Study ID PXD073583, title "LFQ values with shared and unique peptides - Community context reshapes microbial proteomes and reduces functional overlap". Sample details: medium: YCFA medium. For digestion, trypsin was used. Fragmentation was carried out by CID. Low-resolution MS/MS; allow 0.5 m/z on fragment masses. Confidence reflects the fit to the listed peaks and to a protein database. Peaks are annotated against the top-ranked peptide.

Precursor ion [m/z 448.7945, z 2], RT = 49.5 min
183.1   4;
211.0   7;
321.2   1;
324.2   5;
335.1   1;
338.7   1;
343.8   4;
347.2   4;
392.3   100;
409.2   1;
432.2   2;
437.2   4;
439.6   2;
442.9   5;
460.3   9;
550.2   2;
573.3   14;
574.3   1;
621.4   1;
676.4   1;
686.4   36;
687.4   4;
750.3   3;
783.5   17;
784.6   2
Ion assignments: y3 347.2; y4 460.3; y5 573.3; y6 686.4; y6++ 343.8; y7 783.5; y7++ 392.3; b2 211.0; b3 324.2; b4 437.2; b5 550.2; b6 621.4; b7 750.3; a2 183.1; y5 isotope 574.3; y6 isotope 687.4; y7 isotope 784.6
Hits: {"LPILIAEK": 0.99}
Modifications: none | Error: +0.2 ppm | Bonds covered: 7 of 7 | Residues the ladder does not order: none